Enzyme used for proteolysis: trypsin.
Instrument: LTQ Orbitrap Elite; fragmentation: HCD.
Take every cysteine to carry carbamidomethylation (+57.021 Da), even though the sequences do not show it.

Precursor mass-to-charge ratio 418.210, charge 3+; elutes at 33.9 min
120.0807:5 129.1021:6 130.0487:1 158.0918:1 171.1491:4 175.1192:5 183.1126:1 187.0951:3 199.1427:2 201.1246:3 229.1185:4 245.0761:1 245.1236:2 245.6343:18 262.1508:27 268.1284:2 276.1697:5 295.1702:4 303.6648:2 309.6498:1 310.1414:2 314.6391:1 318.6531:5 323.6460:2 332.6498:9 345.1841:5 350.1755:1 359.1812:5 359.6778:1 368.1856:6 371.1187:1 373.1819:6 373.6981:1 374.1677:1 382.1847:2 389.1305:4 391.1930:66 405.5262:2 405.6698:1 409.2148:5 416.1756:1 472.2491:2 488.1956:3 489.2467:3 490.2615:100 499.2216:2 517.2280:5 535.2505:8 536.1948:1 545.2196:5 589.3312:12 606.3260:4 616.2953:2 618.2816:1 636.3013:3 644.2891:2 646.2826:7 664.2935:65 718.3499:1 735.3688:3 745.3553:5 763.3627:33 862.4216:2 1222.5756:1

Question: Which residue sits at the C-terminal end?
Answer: Arginine, symbol R.

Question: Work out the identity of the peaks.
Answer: {"y1 +R": 175.1192, "y2 +S": 262.1508, "y3 +E": 391.1930, "y4 +V": 490.2615, "y4^2+": 245.6343, "y5 +V": 589.3312, "y5^2+": 295.1702, "b2 +FK": 276.1697, "b5 +GSD": 535.2505, "b5^2+": 268.1284, "b6 +E": 664.2935, "b6^2+": 332.6498, "b7 +V": 763.3627, "b7^2+": 382.1847, "b8 +V": 862.4216, "y1-NH3": 158.0918, "y2-NH3": 245.1236, "y3-H2O": 373.1819, "y3-NH3": 374.1677, "y3-H2O^2+": 187.0951, "y4-H2O": 472.2491, "b6-H2O": 646.2826, "b6-H2O^2+": 323.6460, "b7-H2O": 745.3553, "a6": 636.3013, "a7": 735.3688, "int VV-CO": 171.1491, "int VV": 199.1427, "int EV-CO": 201.1246, "int EV": 229.1185, "int DE": 245.0761, "int GSDE": 389.1305, "imm(F)": 120.0807}

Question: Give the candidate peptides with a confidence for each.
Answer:
1. FKGSDEVVESR - 98%

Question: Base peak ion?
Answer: mz=490.2615; ion=y4; description=the last 4 residues (VESR), charge 1+